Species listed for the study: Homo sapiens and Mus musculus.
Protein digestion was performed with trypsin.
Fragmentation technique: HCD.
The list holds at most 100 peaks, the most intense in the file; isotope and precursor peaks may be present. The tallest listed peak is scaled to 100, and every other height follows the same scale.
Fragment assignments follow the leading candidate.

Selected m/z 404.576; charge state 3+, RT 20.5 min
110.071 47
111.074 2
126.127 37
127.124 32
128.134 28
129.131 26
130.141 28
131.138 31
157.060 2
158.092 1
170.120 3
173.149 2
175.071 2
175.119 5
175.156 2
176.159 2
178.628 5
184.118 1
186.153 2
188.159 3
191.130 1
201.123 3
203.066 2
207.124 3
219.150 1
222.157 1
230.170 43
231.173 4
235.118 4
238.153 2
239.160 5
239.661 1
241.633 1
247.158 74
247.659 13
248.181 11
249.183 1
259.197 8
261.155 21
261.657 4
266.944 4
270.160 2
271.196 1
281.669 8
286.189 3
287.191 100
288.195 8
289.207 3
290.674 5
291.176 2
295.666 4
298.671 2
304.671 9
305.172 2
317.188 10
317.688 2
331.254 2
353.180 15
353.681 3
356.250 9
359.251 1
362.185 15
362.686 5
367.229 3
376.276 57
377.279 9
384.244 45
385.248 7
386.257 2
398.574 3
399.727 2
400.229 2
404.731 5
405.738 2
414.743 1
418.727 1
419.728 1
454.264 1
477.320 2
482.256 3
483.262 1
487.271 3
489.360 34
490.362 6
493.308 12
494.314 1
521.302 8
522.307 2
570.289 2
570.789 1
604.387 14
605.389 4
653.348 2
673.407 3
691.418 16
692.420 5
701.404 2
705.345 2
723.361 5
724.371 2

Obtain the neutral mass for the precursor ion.
1210.706 Da, from (m/z − 1.00728) × 3.

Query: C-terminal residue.
K, lysine.

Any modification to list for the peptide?
Yes, the peptide is modified: a TMT 6/10/11-plex tag on the N-terminus and a TMT 6/10/11-plex tag on K7.

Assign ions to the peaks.
  376.28 y1 +K(tmt)
  489.36 y2 +L
  604.39 y3 +D
  691.42 y4 +S
  414.74 y5^2 +H
  287.19 b1 +(tmt)-G
  384.24 b2 +P
  521.30 b3 +H
  261.16 b3^2
  304.67 b4^2 +S
  723.36 b5 +D
  362.19 b5^2
  418.73 b6^2 +L
  359.25 y1-NH3
  673.41 y4-H2O
  454.26 y6-H2O^2
  295.67 b4-H2O^2
  705.35 b5-H2O
  353.18 b5-H2O^2
  259.20 a1
  356.25 a2
  493.31 a3
  398.57 parent-H2O^3
  175.07 internal SD-CO
  203.07 internal SD
  207.12 internal PH-CO
  235.12 internal PH
  110.07 Imm-H
  230.17 tag ion
  126.13 tag reporter
  127.12 tag reporter
  128.13 tag reporter
  129.13 tag reporter
  130.14 tag reporter
  131.14 tag reporter
  111.07 Imm-H iso1
  231.17 tag ion iso1
  261.66 b3^2 iso1
  288.20 b1 iso1
  305.17 b4^2 iso1
  353.68 b5-H2O^2 iso1
  362.69 b5^2 iso1
  377.28 y1 iso1
  385.25 b2 iso1
  490.36 y2 iso1
  494.31 a3 iso1
  522.31 b3 iso1
  605.39 y3 iso1
  692.42 y4 iso1
  724.37 b5 iso1

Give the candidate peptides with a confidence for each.
(tmt)-GPHSDLK(tmt) (prob. 0.99)